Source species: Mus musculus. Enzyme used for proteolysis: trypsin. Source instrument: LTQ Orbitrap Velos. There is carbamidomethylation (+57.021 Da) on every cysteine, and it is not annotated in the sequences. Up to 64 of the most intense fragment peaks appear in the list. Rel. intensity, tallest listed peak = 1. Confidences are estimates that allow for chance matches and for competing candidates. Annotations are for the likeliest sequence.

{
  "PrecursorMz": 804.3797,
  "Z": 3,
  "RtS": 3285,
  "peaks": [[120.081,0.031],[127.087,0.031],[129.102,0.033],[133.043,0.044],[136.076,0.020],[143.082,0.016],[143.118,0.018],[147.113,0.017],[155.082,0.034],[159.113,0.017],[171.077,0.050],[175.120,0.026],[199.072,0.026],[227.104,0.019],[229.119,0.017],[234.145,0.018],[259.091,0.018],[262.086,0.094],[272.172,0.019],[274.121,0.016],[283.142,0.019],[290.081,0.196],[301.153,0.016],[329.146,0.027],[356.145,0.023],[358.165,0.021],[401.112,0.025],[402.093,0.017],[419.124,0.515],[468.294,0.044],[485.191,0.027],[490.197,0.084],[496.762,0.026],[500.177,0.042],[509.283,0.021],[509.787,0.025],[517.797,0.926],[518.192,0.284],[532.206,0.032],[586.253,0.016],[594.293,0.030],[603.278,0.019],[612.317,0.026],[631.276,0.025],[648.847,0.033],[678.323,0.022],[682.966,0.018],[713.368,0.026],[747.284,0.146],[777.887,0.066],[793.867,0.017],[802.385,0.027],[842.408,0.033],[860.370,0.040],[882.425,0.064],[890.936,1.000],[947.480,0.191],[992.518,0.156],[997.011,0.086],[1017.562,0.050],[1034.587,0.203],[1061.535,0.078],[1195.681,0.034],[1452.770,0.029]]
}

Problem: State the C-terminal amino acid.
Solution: Arginine, R.

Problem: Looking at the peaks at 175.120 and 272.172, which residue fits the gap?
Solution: The separation is 97.052, consistent with proline (P) at residue mass 97.053.

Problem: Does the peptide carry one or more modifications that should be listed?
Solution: No.

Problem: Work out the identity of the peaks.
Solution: y1 +R (175.120) | y2 +P (272.172) | y4 +PV (468.294) | y9 (1034.587) | y9 2+ (517.797) | y11 2+ +FD (648.847) | y12 2+ +E (713.368) | y13 2+ +E (777.887) | y14 2+ +E (842.408) | y15 2+ +P (890.936) | y16 2+ +I (947.480) | y17 2+ +V (997.011) | y18 2+ +E (1061.535) | b2 +CE (290.081) | b3 +E (419.124) | b4 +V (518.192) | b5 +I (631.276) | y9-NH3 (1017.562) | y9-NH3 2+ (509.283) | y15-NH3 2+ (882.425) | b3-H2O (401.112) | b4-H2O (500.177) | a1 (133.043) | a2 (262.086) | a4 (490.197) | a5 (603.278) | internal PE (227.104) | internal EV (229.119) | internal EE (259.091) | internal PEE (356.145) | internal PEEE (485.191) | internal PEEEFD (747.284) | imm F (120.081) | y9-NH3 2+ isotope (509.787)

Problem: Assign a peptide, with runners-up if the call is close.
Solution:
1) CEEVIPEEEFDPQNARPVPR	99%

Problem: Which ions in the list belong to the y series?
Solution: y1, y2, y4, y9, y11, y12, y13, y14, y15, y16, y17 and y18.